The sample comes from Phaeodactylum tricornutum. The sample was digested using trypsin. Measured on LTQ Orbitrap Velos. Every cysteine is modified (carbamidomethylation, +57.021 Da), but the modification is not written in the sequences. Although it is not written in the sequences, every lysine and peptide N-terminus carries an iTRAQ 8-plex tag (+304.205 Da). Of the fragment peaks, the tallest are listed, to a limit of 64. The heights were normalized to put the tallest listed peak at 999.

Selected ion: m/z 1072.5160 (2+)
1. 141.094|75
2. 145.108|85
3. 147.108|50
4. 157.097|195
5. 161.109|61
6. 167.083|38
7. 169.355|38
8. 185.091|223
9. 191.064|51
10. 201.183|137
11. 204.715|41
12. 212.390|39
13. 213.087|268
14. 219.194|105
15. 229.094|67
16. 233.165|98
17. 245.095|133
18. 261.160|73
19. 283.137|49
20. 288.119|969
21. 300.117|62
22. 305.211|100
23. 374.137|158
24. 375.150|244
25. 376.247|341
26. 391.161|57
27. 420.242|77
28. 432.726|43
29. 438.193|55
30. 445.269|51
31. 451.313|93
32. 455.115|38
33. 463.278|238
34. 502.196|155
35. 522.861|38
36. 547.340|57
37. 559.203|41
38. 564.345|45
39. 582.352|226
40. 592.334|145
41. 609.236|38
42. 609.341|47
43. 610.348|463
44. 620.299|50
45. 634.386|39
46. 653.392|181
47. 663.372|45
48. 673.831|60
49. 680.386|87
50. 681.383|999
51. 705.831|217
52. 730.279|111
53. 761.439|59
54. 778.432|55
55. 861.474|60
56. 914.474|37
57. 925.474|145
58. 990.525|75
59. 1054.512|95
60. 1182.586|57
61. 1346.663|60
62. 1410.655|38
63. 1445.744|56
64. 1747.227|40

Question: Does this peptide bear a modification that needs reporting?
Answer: Yes, the following: oxidation on M6.

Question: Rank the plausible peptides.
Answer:
1. ASFAPM(ox)EQGNGVFLSPDG - 98%

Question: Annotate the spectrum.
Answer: int. GV 157.097 | int. SP 185.091 | y2 191.064 | int. PD 213.087 | int. GNG 229.094 | int. FL-CO 233.165 | int. PM(ox) 245.095 | int. FL 261.160 | y3 288.119 | int. SPD 300.117 | tag ion 305.211 | int. PM(ox)E 374.137 | y4 375.150 | b1 376.247 | b2-H2O 445.269 | b2 463.278 | int. PM(ox)EQ 502.196 | a3 582.352 | b3-H2O 592.334 | b3 610.348 | a4 653.392 | b4-H2O 663.372 | b4 681.383 | b5 778.432 | b6-CH4SO 861.474 | b6 925.474 | b7 1054.512 | b8 1182.586 | b11-CH4SO 1346.663 | b11 1410.655

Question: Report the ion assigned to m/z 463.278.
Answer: m/z 463.278 represents b2, namely the first 2 residues (AS), charge 1+.

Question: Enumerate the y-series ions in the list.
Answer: y2, y3 and y4.